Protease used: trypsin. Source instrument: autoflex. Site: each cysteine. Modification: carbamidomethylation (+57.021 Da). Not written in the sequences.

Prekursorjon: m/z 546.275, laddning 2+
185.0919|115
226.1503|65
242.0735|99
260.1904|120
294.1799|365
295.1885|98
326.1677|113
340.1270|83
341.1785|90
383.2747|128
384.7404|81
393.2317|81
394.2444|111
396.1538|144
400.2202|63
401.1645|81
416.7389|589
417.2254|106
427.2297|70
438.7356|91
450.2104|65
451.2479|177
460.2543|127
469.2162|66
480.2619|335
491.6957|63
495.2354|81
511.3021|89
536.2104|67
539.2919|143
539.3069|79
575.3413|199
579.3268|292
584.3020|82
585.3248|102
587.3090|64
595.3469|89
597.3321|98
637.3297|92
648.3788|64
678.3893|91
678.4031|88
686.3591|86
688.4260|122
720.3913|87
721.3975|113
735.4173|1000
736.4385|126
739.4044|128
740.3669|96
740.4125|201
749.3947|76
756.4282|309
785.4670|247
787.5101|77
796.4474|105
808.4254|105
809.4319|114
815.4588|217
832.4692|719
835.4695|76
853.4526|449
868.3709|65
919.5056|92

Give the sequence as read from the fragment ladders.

With a charge of 2+, the precursor at m/z 546.275 amounts to 1090.535 Da as a neutral molecule.

Take water plus a proton (19.018) as the start and read the y series from the C-terminus:
y2 294.1799: +275.1621 = a gap (could be F + K, in either order)
y3 480.2619: +186.0820 = W
y4 579.3268: +99.0649 = V
y5 678.4031: +99.0763 = V
y6 735.4173: +57.0142 = G
y7 832.4692: +97.0519 = P
y8 919.5056: +87.0364 = S
MH+ minus the last y ion: 172.04 = a gap (could be D + G, in either order)

Partial sequence: [172.04]SPGVVW[275.1621].

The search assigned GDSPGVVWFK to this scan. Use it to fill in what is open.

172.04: GD, 172.048 by calculation
275.1621: FK, 275.163 by calculation
The peptide's calculated mass is 1090.545 Da.

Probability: 99%
Assignments: int SP = 185.0919; b3-H2O = 242.0735; y2 = 294.1799; int SPGV = 341.1785; b5-H2O = 396.1538; y7++ = 416.7389; y8-H2O++ = 451.2479; y8++ = 460.2543; y3 = 480.2619; y4 = 579.3268; y5 = 678.4031; y6 = 735.4173; y7 = 832.4692; y8 = 919.5056